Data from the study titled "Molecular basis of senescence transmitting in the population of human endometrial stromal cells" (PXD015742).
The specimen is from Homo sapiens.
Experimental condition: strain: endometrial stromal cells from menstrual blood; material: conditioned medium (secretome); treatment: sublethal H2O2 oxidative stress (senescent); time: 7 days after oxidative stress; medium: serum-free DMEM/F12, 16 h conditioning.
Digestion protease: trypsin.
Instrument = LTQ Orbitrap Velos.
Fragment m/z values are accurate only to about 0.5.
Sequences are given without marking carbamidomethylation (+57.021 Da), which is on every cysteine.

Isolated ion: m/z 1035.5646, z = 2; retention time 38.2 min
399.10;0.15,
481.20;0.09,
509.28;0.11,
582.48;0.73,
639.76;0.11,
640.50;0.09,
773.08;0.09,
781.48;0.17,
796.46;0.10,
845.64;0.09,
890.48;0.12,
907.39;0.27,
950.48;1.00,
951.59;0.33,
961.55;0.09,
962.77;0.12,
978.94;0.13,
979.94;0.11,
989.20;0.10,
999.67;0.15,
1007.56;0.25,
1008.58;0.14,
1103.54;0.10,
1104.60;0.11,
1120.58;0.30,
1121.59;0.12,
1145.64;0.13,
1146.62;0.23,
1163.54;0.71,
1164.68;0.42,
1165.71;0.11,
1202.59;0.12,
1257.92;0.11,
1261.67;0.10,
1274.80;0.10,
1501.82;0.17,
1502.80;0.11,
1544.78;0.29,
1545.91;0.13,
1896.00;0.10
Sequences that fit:
- LGPLGAPGEDGRPGPPGSIGIR (good, 90%)
Monoisotopic mass: 2069.1018 Da
Share of listed intensity explained: 72%
Source protein: Collagen alpha-2(V) chain (COL5A2, P05997)
Protein positions: 587-608
Species: Homo sapiens
Neutral mass: 2069.115 Da
Stretches of unproven order: G2-L4, G5-A6, P7-E9, G11-R12, P13-G14, P15-I21
Fragment ions: 481.20 [a6], 509.28 [b6], 582.48 [y12^2], 639.76 [y13^2], 781.48 [y16^2], 796.46 [y8], 845.64 [y18^2], 907.39 [b10], 950.48 [y10], 951.59 [y10+i], 978.94 [y21^2], 1103.54 [b12-NH3], 1120.58 [b12], 1121.59 [b12+i], 1145.64 [y12-H2O], 1146.62 [y12-NH3], 1163.54 [y12], 1164.68 [y12+i], 1261.67 [y13-NH3], 1544.78 [y16-NH3], 1545.91 [y16-NH3+i], 1896.00 [b21]